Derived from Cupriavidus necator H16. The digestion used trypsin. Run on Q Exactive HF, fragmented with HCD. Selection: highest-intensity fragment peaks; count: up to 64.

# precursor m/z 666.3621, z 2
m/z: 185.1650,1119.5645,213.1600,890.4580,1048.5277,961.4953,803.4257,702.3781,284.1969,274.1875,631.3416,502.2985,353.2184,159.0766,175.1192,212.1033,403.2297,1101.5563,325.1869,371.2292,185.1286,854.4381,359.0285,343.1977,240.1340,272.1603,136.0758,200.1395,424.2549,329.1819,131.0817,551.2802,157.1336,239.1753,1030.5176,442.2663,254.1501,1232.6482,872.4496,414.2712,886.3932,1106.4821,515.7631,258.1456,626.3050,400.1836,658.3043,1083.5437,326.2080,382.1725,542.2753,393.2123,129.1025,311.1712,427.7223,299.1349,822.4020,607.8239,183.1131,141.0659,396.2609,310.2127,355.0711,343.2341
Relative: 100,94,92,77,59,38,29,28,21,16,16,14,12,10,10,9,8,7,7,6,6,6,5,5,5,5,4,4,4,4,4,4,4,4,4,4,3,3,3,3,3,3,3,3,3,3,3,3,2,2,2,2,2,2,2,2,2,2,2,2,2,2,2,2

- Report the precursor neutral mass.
  Evaluating 2 × (m/z − 1.00728) gives 1330.710 Da.

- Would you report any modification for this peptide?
  Modifications to report: none.

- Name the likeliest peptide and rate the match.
  VLASASTAEVEVR
Probability: 0.99

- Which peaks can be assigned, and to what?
  AS-CO internal (131.0817); AS-H2O internal (141.0659); LA-CO internal (157.1336); AS internal (159.0766); y1 (175.1192); LA internal (185.1286); a2 (185.1650); b2 (213.1600); LAS-H2O internal (254.1501); LAS internal (272.1603); y2 (274.1875); b3 (284.1969); LASA internal (343.1977); a4 (343.2341); b4-H2O (353.2184); b4 (371.2292); y7-H2O(2+) (393.2123); y3 (403.2297); a5 (414.2712); b5-H2O (424.2549); b5 (442.2663); y4 (502.2985); y10-H2O(2+) (515.7631); y11-H2O(2+) (551.2802); y12-H2O(2+) (607.8239); y5 (631.3416); y6 (702.3781); y7 (803.4257); y8-H2O (872.4496); y8 (890.4580); y9 (961.4953); y10-H2O (1030.5176); y10 (1048.5277); y11-H2O (1101.5563); y11 (1119.5645); y12 (1232.6482)

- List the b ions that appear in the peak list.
  b2, b3, b4 and b5.

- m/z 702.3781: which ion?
  m/z 702.3781 is identified as y6, representing the last 6 residues (AEVEVR), charge 1+.

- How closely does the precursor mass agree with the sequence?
  The expected m/z is 666.3619, making the error +0.3 ppm.